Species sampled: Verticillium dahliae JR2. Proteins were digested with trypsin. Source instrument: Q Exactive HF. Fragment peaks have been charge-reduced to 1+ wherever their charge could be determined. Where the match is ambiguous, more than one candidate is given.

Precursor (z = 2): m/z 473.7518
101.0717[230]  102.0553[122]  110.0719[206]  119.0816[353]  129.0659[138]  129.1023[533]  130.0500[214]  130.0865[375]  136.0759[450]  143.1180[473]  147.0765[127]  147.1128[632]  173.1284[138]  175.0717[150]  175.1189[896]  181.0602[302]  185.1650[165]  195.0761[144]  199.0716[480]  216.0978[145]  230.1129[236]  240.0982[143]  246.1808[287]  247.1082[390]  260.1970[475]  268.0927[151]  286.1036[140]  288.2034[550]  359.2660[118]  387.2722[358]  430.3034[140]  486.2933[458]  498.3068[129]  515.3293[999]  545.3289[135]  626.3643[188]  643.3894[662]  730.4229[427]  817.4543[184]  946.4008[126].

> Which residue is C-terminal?
Arginine, symbol R.

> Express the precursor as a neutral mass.
The calculation (m/z − 1.00728) × 2 returns 945.489 Da.

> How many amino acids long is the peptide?
8 amino acid residues.

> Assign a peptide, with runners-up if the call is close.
{"[Acetyl]-SSSQQVLR": "99%"}

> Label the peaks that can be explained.
101.0717 Q immonium; 102.0553 a1+; 130.0500 b1+; 147.0765 SS-CO internal; 175.0717 SS internal; 175.1189 y1+; 199.0716 b2-H2O+; 216.0978 SQ internal; 286.1036 b3-H2O+; 288.2034 y2+; 387.2722 y3+; 498.3068 y4-NH3+; 515.3293 y4+; 626.3643 y5-NH3+; 643.3894 y5+; 730.4229 y6+; 817.4543 y7+

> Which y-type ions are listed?
y1, y2, y3, y4, y5, y6 and y7.